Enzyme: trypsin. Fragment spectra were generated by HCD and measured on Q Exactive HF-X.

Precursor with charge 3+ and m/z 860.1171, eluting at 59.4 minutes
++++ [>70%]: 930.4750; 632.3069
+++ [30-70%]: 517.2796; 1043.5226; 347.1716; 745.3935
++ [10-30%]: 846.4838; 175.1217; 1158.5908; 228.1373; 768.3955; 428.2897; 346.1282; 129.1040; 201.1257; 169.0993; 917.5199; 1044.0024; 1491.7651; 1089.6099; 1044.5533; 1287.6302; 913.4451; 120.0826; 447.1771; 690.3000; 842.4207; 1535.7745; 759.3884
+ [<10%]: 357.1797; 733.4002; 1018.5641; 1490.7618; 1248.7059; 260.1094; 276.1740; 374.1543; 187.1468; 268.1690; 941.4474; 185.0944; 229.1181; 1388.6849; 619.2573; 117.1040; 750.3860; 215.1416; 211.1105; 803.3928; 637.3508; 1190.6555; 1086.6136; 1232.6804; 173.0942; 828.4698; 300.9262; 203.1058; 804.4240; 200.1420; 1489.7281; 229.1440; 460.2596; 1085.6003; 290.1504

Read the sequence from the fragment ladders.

Charge 3+ and m/z 860.1171 put the neutral mass of the precursor at 2577.329 Da.

y fragments, read from the C-terminus, starting with one water and one proton (19.018):
y1 175.1217: +156.1039 = R
y2 290.1504: +115.0287 = D
y3 347.1716: +57.0212 = G
y4 460.2596: +113.0880 = L/I
y5 517.2796: +57.0200 = G
y6 632.3069: +115.0273 = D
y7 745.3935: +113.0866 = L/I
y9 930.4750: +185.0815 = a gap (could be A + N, or G + Q, in either order)
y11 1158.5908: +228.1158 = a gap (could be D + L/I, or E + V, in either order)
y12 1287.6302: +129.0394 = E
y13 1388.6849: +101.0547 = T
y14 1489.7281: +101.0432 = T
Step from the final y ion to the whole peptide (MH+): 1088.61 = an unresolved gap

b series, N-terminal residue first, counted from a proton (1.007):
b2 276.1740: +275.1667 = a gap (could be F + K, in either order)
b? 733.4002: +457.2262 = an unresolved gap
b? 846.4838: +113.0836 = L/I
b? 917.5199: +71.0361 = A
b? 1018.5641: +101.0442 = T
b? 1089.6099: +71.0458 = A
b? 1190.6555: +101.0456 = T
b? 1535.7745: +345.1190 = an unresolved gap

Given the precursor mass, the b ion at 1535.7745 and the y ion at 1158.5908 break bonds that are 115.02 apart: D
Given the precursor mass, the b ion at 1535.7745 and the y ion at 930.4750 break bonds that are 113.09 apart: L/I

What the steps support is [275.1667][457.2262]LATATTEDL[185.0815]LDGLGDR; they leave the rest open. Read L as L or I.

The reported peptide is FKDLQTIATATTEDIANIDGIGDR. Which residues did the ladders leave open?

- FK: calculated 275.163, observed 275.1667
- DLQT: calculated 457.217, observed 457.2262
- AN: calculated 185.080, observed 185.0815
Calculated mass 2577.292 Da; observed 2577.329 Da.

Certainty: firm
Annotation: 120.0826: imm. F, 173.0942: internal-AT, 175.1217: y1, 185.0944: internal-TT-H2O, 187.1468: internal-TI-CO, 200.1420: internal-NI-CO, 203.1058: internal-TT, 215.1416: internal-TI, 228.1373: internal-NI, 276.1740: b2, 290.1504: y2, 346.1282: internal-TED, 347.1716: y3, 357.1797: internal-DLQ, 447.1771: internal-TTED, 460.2596: y4, 517.2796: y5, 632.3069: y6, 637.3508: b12-H2O++, 733.4002: b6, 745.3935: y7, 759.3884: b14-H2O++, 768.3955: b14++, 828.4698: b7-H2O, 842.4207: y8-NH3, 846.4838: b7, 913.4451: y9-NH3, 917.5199: b8, 930.4750: y9, 1018.5641: b9, 1089.6099: b10, 1158.5908: y11, 1190.6555: b11, 1287.6302: y12, 1388.6849: y13, 1489.7281: y14, 1535.7745: b14